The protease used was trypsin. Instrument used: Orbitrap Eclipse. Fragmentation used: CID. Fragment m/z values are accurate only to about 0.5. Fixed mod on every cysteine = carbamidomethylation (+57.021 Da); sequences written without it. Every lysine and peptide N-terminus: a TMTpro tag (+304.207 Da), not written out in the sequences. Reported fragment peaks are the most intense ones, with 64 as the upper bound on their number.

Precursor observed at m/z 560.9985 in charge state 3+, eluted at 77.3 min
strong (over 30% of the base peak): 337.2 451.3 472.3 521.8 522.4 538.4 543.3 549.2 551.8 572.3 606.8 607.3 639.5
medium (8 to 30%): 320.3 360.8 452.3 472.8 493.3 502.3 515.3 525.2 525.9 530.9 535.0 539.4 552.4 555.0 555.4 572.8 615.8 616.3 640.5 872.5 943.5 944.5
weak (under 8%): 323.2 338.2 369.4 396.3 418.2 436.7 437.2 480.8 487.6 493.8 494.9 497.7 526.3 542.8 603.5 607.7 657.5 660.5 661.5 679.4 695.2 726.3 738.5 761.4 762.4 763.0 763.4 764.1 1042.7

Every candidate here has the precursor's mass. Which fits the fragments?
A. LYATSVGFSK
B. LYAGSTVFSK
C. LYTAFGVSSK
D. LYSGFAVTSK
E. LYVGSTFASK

The answer is D. Match counts for b and y ions: 4 for A, 4 for B, 3 for C, 10 for D and 5 for E.

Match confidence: 99%
Matched peaks:
320.3  y3++
418.2  b1
436.7  b5++
451.3  y1
452.3  y1 13C
472.3  b6++
521.8  b7++
538.4  y2
539.4  y2 13C
555.0  parent-H2O+++
572.3  b8++
606.8  b9-H2O++
615.8  b9++
639.5  y3
738.5  y4
872.5  b5
943.5  b6
944.5  b6 13C
1042.7  b7